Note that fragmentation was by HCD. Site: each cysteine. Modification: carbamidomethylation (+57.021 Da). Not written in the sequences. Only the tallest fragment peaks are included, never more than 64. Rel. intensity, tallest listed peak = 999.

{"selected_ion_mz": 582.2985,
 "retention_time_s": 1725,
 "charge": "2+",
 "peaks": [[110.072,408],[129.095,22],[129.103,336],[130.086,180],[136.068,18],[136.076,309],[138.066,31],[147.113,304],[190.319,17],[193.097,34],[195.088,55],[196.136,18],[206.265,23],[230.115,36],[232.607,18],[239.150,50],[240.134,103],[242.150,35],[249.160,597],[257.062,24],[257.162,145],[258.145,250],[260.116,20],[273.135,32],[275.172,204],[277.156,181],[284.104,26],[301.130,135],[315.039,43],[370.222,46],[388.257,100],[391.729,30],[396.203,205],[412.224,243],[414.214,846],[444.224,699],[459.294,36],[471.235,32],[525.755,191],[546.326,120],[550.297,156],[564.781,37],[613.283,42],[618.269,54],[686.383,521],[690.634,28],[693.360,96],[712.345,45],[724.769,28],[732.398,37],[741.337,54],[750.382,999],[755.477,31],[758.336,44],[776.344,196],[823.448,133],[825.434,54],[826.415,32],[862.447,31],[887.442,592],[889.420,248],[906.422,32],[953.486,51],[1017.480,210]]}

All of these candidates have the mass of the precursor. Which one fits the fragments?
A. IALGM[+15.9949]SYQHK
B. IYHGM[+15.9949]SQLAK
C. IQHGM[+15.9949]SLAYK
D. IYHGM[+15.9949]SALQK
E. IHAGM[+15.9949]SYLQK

Select D (IYHGM[+15.9949]SALQK). Ion types: b and y; matched: 4 for A, 13 for B, 4 for C, 17 for D and 8 for E.

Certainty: very high, 99%
Explained peaks: 110.07 = imm H; 129.10 = y1-H2O; 130.09 = y1-NH3; 136.08 = imm Y; 147.11 = y1; 195.09 = HG internal; 242.15 = LQ internal; 249.16 = a2; 257.16 = y2-H2O; 258.15 = y2-NH3; 273.14 = YH-CO internal; 275.17 = y2; 277.16 = b2; 301.13 = YH internal; 388.26 = y3; 396.20 = b3-H2O; 412.22 = y8-CH4SO^2; 414.21 = b3; 444.22 = y8^2; 459.29 = y4; 471.24 = b4; 525.76 = y9^2; 546.33 = y5; 550.30 = parent-CH4SO^2; 618.27 = b5; 686.38 = y7-CH4SO; 693.36 = y6; 712.35 = b7-CH4SO; 750.38 = y7; 758.34 = b7-H2O; 776.34 = b7; 823.45 = y8-CH4SO; 887.44 = y8; 889.42 = b8; 953.49 = b9-CH4SO; 1017.48 = b9